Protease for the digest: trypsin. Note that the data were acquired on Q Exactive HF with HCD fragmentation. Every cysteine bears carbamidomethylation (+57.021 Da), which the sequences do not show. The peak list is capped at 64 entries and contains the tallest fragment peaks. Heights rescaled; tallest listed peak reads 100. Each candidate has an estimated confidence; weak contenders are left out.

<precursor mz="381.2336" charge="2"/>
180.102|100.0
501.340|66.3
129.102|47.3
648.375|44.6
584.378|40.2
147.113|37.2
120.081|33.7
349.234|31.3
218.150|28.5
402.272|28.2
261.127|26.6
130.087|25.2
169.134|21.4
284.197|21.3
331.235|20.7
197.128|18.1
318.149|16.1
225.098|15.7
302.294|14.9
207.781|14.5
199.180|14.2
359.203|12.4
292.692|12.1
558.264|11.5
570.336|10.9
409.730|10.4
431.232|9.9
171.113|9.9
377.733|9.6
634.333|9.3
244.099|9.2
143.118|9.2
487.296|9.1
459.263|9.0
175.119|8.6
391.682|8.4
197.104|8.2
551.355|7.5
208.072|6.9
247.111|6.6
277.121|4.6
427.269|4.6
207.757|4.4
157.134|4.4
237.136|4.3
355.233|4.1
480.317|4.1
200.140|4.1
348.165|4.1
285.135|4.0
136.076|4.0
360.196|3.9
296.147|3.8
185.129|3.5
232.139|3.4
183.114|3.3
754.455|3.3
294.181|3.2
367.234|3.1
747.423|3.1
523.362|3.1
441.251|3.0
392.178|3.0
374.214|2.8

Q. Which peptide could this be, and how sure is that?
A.
1. LM[Oxidation]VALAK: 99%

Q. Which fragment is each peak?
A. y1 (147.113), y2 (218.150), y3 (331.235), y4 (402.272), y5 (501.340), y6 (648.375), b2 (261.127), b3 (360.196), b4 (431.232), y1-H2O (129.102), y1-NH3 (130.087), y2-H2O (200.140), y6-CH4SO (584.378), b2-CH4SO (197.128), b4-CH4SO (367.234), b5-CH4SO (480.317), b6-CH4SO (551.355), precursor-CH4SO^2+ (349.234), int. VAL (284.197), int. M[Oxidation]VA (318.149), int. VALA (355.233)

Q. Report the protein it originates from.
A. Annexin A2 (ANXA2, P07355), residues 170 to 176; it is shared, with other genes numbering 1.

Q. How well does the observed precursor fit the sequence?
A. The calculated m/z equals 381.2331; accordingly, the error equals +1.2 ppm.

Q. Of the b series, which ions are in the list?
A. b2, b3 and b4.